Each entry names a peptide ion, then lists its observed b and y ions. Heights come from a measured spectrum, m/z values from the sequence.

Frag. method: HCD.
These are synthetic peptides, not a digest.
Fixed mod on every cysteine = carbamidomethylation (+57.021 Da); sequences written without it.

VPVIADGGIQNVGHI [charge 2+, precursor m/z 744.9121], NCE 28
197.1284 88 b2
269.1608 18 y2
296.1969 72 b3
326.1823 28 y3
409.2809 40 b4
425.2507 9 y4
480.3181 22 b5
505.2567 1 y10²⁺
539.2936 14 y5
540.7753 2 y11²⁺
595.3450 19 b6
597.3173 7 y12²⁺
646.8515 3 y13²⁺
652.3665 4 b7
667.3522 13 y6
679.3647 24 b14²⁺
695.3779 100 y14²⁺
709.3879 5 b8
780.4363 5 y7
822.4720 5 b9
837.4577 10 y8
894.4792 37 y9
950.5306 4 b10
1009.5061 48 y10
1064.5735 6 b11
1080.5432 88 y11
1163.6418 5 b12
1193.6273 55 y12
1220.6633 4 b13
1292.6957 22 y13
1389.7485 3 y14

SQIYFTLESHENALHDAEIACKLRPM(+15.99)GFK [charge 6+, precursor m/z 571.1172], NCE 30
147.1128 10 y1
176.1050 5 y3²⁺
216.0979 100 b2
329.1819 14 b3
446.2458 2 y11³⁺
492.2453 2 b4
496.7891 2 y8²⁺
512.9390 2 y13³⁺
551.2813 2 y14³⁺
576.8044 4 y9²⁺
595.2908 5 y5
596.9677 15 y15³⁺
612.3230 7 y10²⁺
639.3137 9 b5
658.3414 4 y17³⁺
668.8651 5 y11²⁺
696.3557 5 y18³⁺
739.3699 6 y19³⁺
751.3920 4 y6
768.9049 9 y13²⁺
785.0562 5 y20³⁺
814.0668 11 y21³⁺
826.4184 13 y14²⁺
857.0811 12 y22³⁺
864.4760 4 y7
894.7758 7 y23³⁺
894.9478 4 y15²⁺
928.4583 8 y24³⁺

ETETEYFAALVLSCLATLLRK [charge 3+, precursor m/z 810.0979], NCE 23
147.1128 1 y1
231.0975 16 b2
303.2139 1 y2
360.1401 6 b3
416.2980 1 y3
461.1878 3 b4
487.7944 1 y8²⁺
531.3104 2 y9²⁺
587.8525 3 y10²⁺
590.2304 4 b5
630.4297 1 y5
637.3867 5 y11²⁺
693.9287 7 y12²⁺
701.4669 1 y6
729.4473 12 y13²⁺
753.2938 2 b6
764.9658 34 y14²⁺
838.5000 59 y15²⁺
900.3622 1 b7
920.0317 100 y16²⁺
974.5815 1 y8
984.5530 40 y17²⁺
1035.0768 35 y18²⁺
1061.6135 2 y9
1099.5981 19 y19²⁺
1150.1219 1 y20²⁺
1174.6976 1 y10
1273.7661 1 y11

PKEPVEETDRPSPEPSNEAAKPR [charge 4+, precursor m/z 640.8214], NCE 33
175.1190 5 y1
226.1550 78 b2
271.6741 15 y5²⁺
272.1717 38 y2
336.1954 4 y6²⁺
355.1976 100 b3
393.2169 13 y7²⁺
400.2667 14 y3
405.2056 2 b7²⁺
455.8930 3 b12³⁺
471.3038 45 y4
485.2592 67 y9²⁺
512.6024 4 y14³⁺
531.2581 6 b14³⁺
542.3409 58 y5
584.6272 4 y16³⁺
591.2935 5 b10²⁺
598.3069 7 y11²⁺
627.6414 4 y17³⁺
630.6340 2 b17³⁺
641.8229 25 y12²⁺
670.6556 7 y18³⁺
671.3835 22 y6
673.6483 3 b18³⁺
680.3614 3 b6
683.3359 15 b12²⁺
690.3493 8 y13²⁺
703.6784 6 y19³⁺
731.8622 3 b13²⁺
736.0294 95 y20³⁺
768.3999 16 y14²⁺
779.0435 12 y21³⁺
785.4265 24 y7
796.3835 74 b14²⁺
809.4039 3 b7
821.7419 11 y22³⁺
825.9133 6 y15²⁺
872.4584 17 y8
876.4372 16 y16²⁺
888.4260 10 b16²⁺
940.9585 20 y17²⁺
945.4474 11 b17²⁺
969.5112 29 y9
1005.4798 55 y18²⁺
1009.9687 4 b18²⁺
1025.4786 3 b9
1045.4873 3 b19²⁺
1055.0140 15 y19²⁺
1103.5404 8 y20²⁺

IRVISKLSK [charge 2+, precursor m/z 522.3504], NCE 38
147.1128 43 y1
234.1448 72 y2
270.1924 11 b2
347.2289 13 y3
369.2609 6 b3
405.7816 17 b7²⁺
449.2976 11 b8²⁺
465.8084 2 y8²⁺
482.3449 16 b4
562.3559 4 y5
569.3770 22 b5
675.4399 2 y6
697.4719 100 b6
774.5084 4 y7
810.5560 25 b7
897.5880 9 b8

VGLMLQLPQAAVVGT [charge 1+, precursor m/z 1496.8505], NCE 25
642.3643 7 b6
742.4094 100 y8
755.4484 40 b7
855.4935 17 y9
980.5598 11 b9
1051.5969 35 b10
1122.6340 36 b11
1221.7024 75 b12
1320.7708 92 b13
1377.7922 22 b14

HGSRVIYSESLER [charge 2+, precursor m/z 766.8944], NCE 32
175.1190 100 y1
195.0876 30 b2
438.2208 19 b4
504.2776 54 y4
515.2593 13 b9²⁺
558.7753 29 b10²⁺
650.3733 14 b6
679.8386 20 b12²⁺
698.3650 13 y12²⁺
720.3522 12 y6
883.4156 16 y7
996.4996 23 y8
1029.5112 28 b9
1095.5681 39 y9
1358.6699 52 b12

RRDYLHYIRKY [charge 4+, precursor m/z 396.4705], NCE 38
157.1084 11 b2²⁺
182.0812 6 y1
214.6219 100 b3²⁺
281.1524 4 b6³⁺
290.1843 3 y4²⁺
296.1535 45 b4²⁺
310.1761 9 y2
313.2095 2 b2
335.5069 1 b7³⁺
352.6956 26 b5²⁺
371.7159 3 y5²⁺
421.2250 40 b6²⁺
425.2353 2 b9³⁺
428.2365 3 b3
440.2454 4 y6²⁺
466.2773 17 y3
467.9336 2 b10³⁺
496.7874 1 y7²⁺
502.7567 8 b7²⁺
559.2987 3 b8²⁺
579.3613 52 y4
591.2997 5 b4
704.3839 10 b5
742.4246 28 y5
841.4427 1 b6
879.4835 3 y6

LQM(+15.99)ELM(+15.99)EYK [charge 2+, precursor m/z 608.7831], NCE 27
147.1128 12 y1
242.1499 76 b2
310.1761 19 y2
389.1853 8 b3
439.2187 9 y3
488.2117 7 y7²⁺
518.2279 6 b4
552.2410 39 y8²⁺
586.2542 16 y4
631.3120 3 b5
699.3382 13 y5
778.3474 2 b6
828.3808 25 y6
907.3900 4 b7
975.4162 100 y7
1070.4532 2 b8
1103.4747 4 y8

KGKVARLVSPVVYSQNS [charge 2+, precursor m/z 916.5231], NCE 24
186.1237 2 b2
220.0928 12 y2
314.2187 6 b3
348.1514 15 y3
413.2871 4 b4
435.1834 27 y4
484.3242 3 b5
568.3691 6 b11²⁺
598.2467 38 y5
617.9033 28 b12²⁺
640.4253 4 b6
697.3151 14 y6
699.4350 50 b13²⁺
742.9510 26 b14²⁺
753.5094 5 b7
806.9803 74 b15²⁺
823.9648 6 y15²⁺
864.0018 100 b16²⁺
893.4363 35 y8
939.6098 27 b9
980.4683 27 y9
1079.5367 2 y10
1135.7310 21 b11
1234.7994 49 b12
1348.7219 2 y12
1397.8627 22 b13
1419.7590 4 y13
1484.8948 5 b14
1612.9534 3 b15

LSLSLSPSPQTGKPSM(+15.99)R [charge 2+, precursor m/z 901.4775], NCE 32
175.1190 5 y1
201.1234 33 b2
314.2074 9 b3
401.2395 25 b4
506.2391 32 y4
509.2609 27 y9²⁺
601.3033 30 y11²⁺
644.8193 26 y12²⁺
691.3556 10 y6
744.8774 21 y14²⁺
792.4033 16 y7
844.9354 9 y16²⁺
1017.5146 28 y9
1201.5994 100 y11
1288.6315 51 y12
1401.7155 10 y13

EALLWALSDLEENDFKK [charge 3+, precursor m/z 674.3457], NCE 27
147.1128 3 y1
201.0870 22 b2
269.1552 1 y4²⁺
275.2078 3 y2
314.1711 19 b3
422.2762 4 y3
427.2551 3 b4
455.2193 1 y7²⁺
511.7613 2 y8²⁺
537.3031 2 y4
569.2748 2 y9²⁺
612.7908 16 y10²⁺
651.3461 4 y5
669.3328 27 y11²⁺
684.3715 1 b6
704.8514 79 y12²⁺
780.3887 8 y6
797.8910 100 y13²⁺
854.4330 28 y14²⁺
909.4312 10 y7
910.9751 11 y15²⁺
946.4937 2 y16²⁺
1022.5153 5 y8
1137.5422 5 y9
1224.5742 13 y10
1337.6583 6 y11
1408.6954 3 y12
1594.7748 1 y13

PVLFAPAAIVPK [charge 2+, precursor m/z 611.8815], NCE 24
147.1128 2 y1
197.1284 75 b2
244.1656 33 y2
310.2125 49 b3
343.2340 7 y3
457.2789 22 y9²⁺
457.2809 22 b4
513.8209 4 y10²⁺
528.3181 37 b5
695.4450 71 y7
766.4822 43 y8
880.5291 8 b9
913.5505 72 y9
979.5975 17 b10
1026.6346 100 y10
1125.7030 9 y11

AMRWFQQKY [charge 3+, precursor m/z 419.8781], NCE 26
182.0812 31 y1
203.0849 8 b2
273.1363 5 b4²⁺
283.6503 3 y4²⁺
310.1761 22 y2
346.6705 6 b5²⁺
359.1860 12 b3
410.6998 3 b6²⁺
438.2347 21 y3
528.2747 89 y7²⁺
545.2653 20 b4
566.2933 20 y4
593.7949 100 y8²⁺
692.3337 28 b5
713.3617 7 y5
820.3923 6 b6
948.4509 5 b7